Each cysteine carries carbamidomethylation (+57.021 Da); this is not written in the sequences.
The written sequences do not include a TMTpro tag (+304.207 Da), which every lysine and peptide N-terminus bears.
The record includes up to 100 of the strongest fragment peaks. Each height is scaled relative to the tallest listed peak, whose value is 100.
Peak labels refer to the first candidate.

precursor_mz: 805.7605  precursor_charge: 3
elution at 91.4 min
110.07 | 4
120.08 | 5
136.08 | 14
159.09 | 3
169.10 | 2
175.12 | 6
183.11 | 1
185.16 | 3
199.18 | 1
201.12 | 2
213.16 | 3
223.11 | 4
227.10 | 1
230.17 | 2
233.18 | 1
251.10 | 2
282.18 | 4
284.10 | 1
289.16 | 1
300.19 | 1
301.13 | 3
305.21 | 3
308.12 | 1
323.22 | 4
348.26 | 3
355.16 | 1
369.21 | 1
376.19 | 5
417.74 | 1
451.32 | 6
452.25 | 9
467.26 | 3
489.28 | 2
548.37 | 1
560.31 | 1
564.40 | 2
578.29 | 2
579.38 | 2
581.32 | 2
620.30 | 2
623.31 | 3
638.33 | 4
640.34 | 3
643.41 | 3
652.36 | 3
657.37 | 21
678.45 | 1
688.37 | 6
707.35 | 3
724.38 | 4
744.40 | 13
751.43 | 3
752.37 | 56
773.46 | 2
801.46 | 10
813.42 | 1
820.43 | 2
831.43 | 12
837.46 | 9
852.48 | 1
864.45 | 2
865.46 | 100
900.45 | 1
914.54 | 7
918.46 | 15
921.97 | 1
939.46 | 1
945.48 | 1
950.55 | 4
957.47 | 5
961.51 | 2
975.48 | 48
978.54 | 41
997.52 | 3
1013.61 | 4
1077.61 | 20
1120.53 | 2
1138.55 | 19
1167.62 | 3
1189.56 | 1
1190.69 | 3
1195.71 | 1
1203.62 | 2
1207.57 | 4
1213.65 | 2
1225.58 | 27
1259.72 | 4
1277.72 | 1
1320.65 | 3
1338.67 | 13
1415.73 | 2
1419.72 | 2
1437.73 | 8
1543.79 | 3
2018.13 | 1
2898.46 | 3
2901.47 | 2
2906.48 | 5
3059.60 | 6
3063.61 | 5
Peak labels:
136.08  imm(Y)
159.09  imm(W)
169.10  internal-PA
175.12  y1
183.11  internal-LS-H2O
185.16  internal-IV-CO
201.12  internal-LS
213.16  internal-IV
223.11  internal-SY-CO
251.10  internal-SY
282.18  internal-PAL
289.16  y2
300.19  internal-VLS
301.13  internal-WN
305.21  cleaved tag
308.12  internal-SYG
369.21  internal-SPAL
376.19  y3
452.25  b1
489.28  y4
560.31  y5
638.33  b2
640.34  y6-NH3
657.37  y6
688.37  b3-CH4SO
724.38  a3
744.40  y7
752.37  b3
801.46  b4-CH4SO
813.42  y8-H2O
831.43  y8
837.46  a4
865.46  b4
900.45  y9-H2O
914.54  b5-CH4SO
918.46  y9
950.55  a5
957.47  y10-H2O
961.51  b5-NH3
975.48  y10
978.54  b5
1013.61  b6-CH4SO
1077.61  b6
1120.53  y11-H2O
1138.55  y11
1190.69  b7
1207.57  y12-H2O
1225.58  y12
1259.72  b8-H2O
1277.72  b8
1320.65  y13-H2O
1338.67  y13
1419.72  y14-H2O
1437.73  y14
Proposed peptide: M(+15.99)WNLIVLSYGSSSPALSNR
Confidence: firm, 99%
Monoisotopic mass: 2414.2589 Da; Precursor mass error: +0.3 ppm; Species: Rattus norvegicus; Order taken from the database: none

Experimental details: The specimen is from Rattus norvegicus. Conditions of this sample: material: hippocampus; time: aged (70 weeks old at start); tmt mix: ethanol gavage and water gavage rats; fraction: 21. The peptides result from digestion with trypsin. Spectra were acquired on Q Exactive HF.